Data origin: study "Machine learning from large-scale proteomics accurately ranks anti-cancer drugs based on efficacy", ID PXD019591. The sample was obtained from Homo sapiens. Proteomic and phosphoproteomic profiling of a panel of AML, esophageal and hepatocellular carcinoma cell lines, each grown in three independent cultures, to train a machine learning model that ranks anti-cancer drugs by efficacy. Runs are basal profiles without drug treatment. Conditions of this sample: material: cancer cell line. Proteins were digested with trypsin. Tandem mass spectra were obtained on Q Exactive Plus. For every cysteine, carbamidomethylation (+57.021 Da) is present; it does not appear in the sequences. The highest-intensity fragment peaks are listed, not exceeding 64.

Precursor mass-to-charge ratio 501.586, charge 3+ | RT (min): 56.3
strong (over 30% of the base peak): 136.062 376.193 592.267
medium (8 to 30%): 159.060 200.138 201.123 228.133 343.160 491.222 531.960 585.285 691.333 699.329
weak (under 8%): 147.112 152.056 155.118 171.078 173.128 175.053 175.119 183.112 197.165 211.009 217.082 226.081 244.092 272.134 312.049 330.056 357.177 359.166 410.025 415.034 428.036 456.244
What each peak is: 175.119 -> y1 | 376.193 -> y3 | 491.222 -> y4 | 592.267 -> y5 | 691.333 -> y6 | 228.133 -> b2 | 343.160 -> b3 | 456.244 -> b4 | 585.285 -> b5 | 699.329 -> b6 | 272.134 -> y2-NH3 | 359.166 -> y3-NH3 | 200.138 -> a2 | 173.128 -> int(VT-CO) | 183.112 -> int(VT-H2O) | 201.123 -> int(VT) | 217.082 -> int(TD) | 226.081 -> int(EN-H2O) | 244.092 -> int(EN) | 357.177 -> int(LEN)
Call: NLDLENLVTDSNR
Chance of being right: 0.99
Alternatives: nothing close
PTMs: none
Molecular formula: C61H103N19O25
Theoretical neutral mass: 1501.7372 Da
Intensity explained: 77%
Cleavages seen: 10 of 12
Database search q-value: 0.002
Protein: Coatomer subunit gamma-1 (COPG1, Q9Y678)
Organism: Homo sapiens
Measured neutral mass: 1501.736 Da